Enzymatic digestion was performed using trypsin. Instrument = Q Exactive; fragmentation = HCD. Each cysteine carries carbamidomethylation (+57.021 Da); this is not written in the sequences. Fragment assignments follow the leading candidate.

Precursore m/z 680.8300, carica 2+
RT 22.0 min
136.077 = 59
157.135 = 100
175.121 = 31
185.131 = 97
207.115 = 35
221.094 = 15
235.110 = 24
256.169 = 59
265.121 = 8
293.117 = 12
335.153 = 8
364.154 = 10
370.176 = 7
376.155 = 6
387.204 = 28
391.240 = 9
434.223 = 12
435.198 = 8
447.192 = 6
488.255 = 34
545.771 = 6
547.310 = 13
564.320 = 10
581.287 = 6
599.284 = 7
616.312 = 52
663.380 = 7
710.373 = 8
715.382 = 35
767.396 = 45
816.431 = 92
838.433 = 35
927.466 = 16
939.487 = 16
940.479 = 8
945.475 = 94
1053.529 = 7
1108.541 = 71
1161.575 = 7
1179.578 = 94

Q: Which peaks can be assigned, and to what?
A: 1179.578 is y11-H2O, 136.077 is imm Y, 767.396 is y6, 838.433 is y7, 175.121 is y1, 939.487 is y8, 221.094 is b2, 547.310 is y4, 434.223 is y3, 710.373 is y5, 335.153 is y2, 1053.529 is y9

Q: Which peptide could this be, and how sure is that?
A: YGSNTAGYIVCR
Match confidence: confident, 99%
Close rivals: none in contention